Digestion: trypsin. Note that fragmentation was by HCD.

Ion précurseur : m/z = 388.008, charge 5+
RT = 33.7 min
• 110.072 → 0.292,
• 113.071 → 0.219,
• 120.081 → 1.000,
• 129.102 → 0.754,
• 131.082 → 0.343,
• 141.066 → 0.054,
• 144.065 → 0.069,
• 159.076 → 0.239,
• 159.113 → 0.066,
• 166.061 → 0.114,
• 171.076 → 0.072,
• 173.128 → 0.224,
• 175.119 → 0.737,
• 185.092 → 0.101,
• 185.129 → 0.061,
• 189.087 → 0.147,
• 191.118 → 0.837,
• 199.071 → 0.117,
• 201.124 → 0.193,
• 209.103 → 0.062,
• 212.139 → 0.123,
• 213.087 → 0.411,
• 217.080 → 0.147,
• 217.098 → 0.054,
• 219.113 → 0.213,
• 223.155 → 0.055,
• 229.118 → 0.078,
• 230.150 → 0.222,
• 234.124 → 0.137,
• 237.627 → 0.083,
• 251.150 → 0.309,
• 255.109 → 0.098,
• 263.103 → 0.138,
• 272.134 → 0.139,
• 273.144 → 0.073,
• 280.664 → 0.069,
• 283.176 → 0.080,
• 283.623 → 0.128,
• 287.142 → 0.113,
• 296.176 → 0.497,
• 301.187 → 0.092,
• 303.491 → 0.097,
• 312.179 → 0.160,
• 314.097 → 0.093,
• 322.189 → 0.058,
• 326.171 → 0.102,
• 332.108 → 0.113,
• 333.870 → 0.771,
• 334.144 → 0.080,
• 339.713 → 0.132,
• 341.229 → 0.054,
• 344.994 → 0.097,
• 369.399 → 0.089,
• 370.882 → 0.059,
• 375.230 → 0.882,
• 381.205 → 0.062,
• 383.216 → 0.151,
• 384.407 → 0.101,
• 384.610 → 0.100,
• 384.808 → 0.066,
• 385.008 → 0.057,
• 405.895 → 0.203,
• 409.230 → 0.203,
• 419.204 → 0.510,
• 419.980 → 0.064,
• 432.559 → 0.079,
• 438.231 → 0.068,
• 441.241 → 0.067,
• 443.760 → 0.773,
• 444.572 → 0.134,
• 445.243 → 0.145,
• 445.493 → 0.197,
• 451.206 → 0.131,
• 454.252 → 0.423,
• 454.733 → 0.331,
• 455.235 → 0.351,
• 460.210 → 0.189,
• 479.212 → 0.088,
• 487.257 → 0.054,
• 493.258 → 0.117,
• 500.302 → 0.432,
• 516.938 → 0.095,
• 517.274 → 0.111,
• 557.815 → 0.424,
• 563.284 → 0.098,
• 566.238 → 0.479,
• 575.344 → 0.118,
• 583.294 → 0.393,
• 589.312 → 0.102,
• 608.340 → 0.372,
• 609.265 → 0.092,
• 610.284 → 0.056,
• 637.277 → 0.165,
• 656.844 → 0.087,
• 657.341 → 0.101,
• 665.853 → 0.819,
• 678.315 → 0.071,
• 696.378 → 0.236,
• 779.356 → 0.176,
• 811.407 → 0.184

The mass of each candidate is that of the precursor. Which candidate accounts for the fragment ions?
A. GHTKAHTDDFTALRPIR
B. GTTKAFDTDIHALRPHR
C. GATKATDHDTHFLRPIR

B - GTTKAFDTDIHALRPHR. b and y ions matched to peaks: 1 for A, 16 for B and 1 for C.

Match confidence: 0.99
Fragment ions: Imm-H (110.072), Imm-F (120.081), a2 (131.082), b2-H2O (141.066), b2 (159.076), y1 (175.119), AL internal (185.129), DT-CO internal (189.087), AF-CO internal (191.118), DT-H2O internal (199.071), DI-CO internal (201.124), HA internal (209.103), TK-H2O internal (212.139), DT internal (217.080), AF internal (219.113), IH-CO internal (223.155), DI internal (229.118), TK internal (230.150), IH internal (251.150), FD internal (263.103), TKA-H2O internal (283.176), y7+++ (296.176), TKA internal (301.187), y2 (312.179), DTD-H2O internal (314.097), IHA internal (322.189), DTD internal (332.108), y8+++ (333.870), y5++ (339.713), ALR internal (341.229), y6++ (375.230), prec-H2O^5 (384.407), prec-H2O^5 isotope (384.610), prec-H2O^5 2nd isotope (384.808), prec-H2O^5 3rd isotope (385.008), y10+++ (405.895), y3 (409.230), b5-H2O (441.241), y7++ (443.760), b9-H2O++ (460.210), y12+++ (493.258), y8++ (500.302), y13+++ (516.938), y13+++ isotope (517.274), y9++ (557.815), y10++ (608.340), y11-H2O++ (656.844), y11-NH3++ (657.341), y11++ (665.853)
Apparently also in the isolation window: DRFM[Oxidation]APDIEAAHR, charge 4, m/z 386.94; its peaks: b2 (272.134), y3 (383.216), b3 (419.204), y4 (454.252), b4 (566.238), y5 (583.294), b5 (637.277), y6 (696.378), y7 (811.407)